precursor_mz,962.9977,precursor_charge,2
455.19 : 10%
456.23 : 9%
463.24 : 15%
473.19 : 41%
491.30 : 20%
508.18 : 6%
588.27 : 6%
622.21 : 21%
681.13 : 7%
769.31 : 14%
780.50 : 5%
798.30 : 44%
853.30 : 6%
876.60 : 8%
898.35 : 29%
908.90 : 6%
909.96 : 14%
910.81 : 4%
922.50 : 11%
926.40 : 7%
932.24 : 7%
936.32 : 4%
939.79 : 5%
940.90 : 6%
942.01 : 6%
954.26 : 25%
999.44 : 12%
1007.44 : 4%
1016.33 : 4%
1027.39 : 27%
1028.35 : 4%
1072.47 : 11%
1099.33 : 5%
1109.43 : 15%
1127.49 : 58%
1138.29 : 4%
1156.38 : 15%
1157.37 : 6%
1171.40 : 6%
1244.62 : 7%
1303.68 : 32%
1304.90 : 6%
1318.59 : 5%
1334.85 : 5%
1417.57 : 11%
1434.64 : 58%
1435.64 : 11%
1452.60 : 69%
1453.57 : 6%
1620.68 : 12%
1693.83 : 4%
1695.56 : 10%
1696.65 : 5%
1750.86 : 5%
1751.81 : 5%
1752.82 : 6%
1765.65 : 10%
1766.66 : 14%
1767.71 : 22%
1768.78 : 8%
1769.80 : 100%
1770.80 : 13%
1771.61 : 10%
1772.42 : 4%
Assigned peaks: 473.19 -> y(4), 588.27 -> y(5) +D, 798.30 -> y(7) +PL, 926.40 -> y(8) +Q, 1027.39 -> y(9) +T, 1156.38 -> y(10) +E, 1303.68 -> y(11) +F, 1434.64 -> y(12) +M, 491.30 -> b(1) +(tmtpro)-W, 622.21 -> b(2) +M, 769.31 -> b(3) +F, 898.35 -> b(4) +E, 999.44 -> b(5) +T, 1127.49 -> b(6) +Q, 1452.60 -> b(9) +PLD, 1693.83 -> b(11) +QL, 1750.86 -> b(12) +G, 455.19 -> y(4)-H2O, 1417.57 -> y(12)-NH3, 1109.43 -> b(6)-H2O, 463.24 -> a(1), 1028.35 -> y(9) isotope, 1157.37 -> y(10) isotope, 1453.57 -> b(9) isotope, 1751.81 -> b(12) isotope
Peptide call: (tmtpro)-WMFETQPLDQLGR (99%)
Mods: a TMTpro tag on the N-terminus; Formula: C81[13C]7H134N20[15N]2O24S; Monoisotopic mass: 1923.9838 Da; Precursor mass error: -1.5 ppm; Intensity explained: 57%; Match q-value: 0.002; From protein: Xin actin-binding repeat-containing protein 1 (XIRP1, Q702N8); Neutral mass: 1923.981 Da; Order taken from the database: P7-L8, Q10-L11

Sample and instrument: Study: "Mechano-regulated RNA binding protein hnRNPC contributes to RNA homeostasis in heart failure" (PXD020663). Sample species: Homo sapiens. Digestion enzyme: trypsin. The spectra come from Orbitrap Fusion Lumos, and fragmentation was by CID. The fragment scans are low resolution (about ±0.5 m/z).